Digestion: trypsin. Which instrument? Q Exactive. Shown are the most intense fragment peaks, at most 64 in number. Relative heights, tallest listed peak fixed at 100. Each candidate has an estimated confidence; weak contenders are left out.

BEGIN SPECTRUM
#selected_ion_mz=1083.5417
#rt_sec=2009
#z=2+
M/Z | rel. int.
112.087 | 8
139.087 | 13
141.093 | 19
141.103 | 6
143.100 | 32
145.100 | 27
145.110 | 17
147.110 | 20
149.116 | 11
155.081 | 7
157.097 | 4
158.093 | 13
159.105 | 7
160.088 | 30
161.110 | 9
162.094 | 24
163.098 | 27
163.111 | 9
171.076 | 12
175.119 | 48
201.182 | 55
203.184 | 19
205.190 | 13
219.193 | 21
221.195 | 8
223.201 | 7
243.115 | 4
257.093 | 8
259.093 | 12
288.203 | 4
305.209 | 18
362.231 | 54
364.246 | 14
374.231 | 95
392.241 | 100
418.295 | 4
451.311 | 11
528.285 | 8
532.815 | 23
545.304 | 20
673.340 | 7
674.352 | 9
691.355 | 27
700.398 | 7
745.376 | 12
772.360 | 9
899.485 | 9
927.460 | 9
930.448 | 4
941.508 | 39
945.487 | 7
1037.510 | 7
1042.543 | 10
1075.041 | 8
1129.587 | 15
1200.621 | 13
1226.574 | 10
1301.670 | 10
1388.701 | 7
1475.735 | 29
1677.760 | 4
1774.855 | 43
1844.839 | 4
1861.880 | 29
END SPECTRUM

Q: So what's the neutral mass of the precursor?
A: That works out to 2165.069 Da: (m/z − 1.00728) × 2.

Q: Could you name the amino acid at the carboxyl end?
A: Arginine [R].

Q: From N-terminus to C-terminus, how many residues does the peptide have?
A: The peptide has 18 residues.

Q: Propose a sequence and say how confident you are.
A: [iTRAQ8plex]-SPSDSSTASTPVAEQIER
Match confidence: high
Not ruled out: none in contention

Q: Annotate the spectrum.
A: 175.119 = y1 | 545.304 = y4 | 674.352 = y5 | 745.376 = y6 | 941.508 = y8 | 1042.543 = y9 | 1129.587 = y10 | 1200.621 = y11 | 1301.670 = y12 | 1388.701 = y13 | 1475.735 = y14 | 1774.855 = y17 | 392.241 = b1 | 691.355 = b4 | 1037.510 = b8 | 158.093 = y1-NH3 | 528.285 = y4-NH3 | 673.340 = b4-H2O | 364.246 = a1 | 1075.041 = precursor-NH3++ | 112.087 = imm R-NH3

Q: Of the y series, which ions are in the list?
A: y1, y4, y5, y6, y8, y9, y10, y11, y12, y13, y14 and y17.

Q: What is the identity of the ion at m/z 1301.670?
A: m/z 1301.670 = y12; the last 12 residues (TASTPVAEQIER), charge 1+.

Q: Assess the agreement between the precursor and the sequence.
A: A theoretical m/z of 1083.5450 puts the error at -3.1 ppm.

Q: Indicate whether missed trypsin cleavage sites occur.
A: Zero missed sites.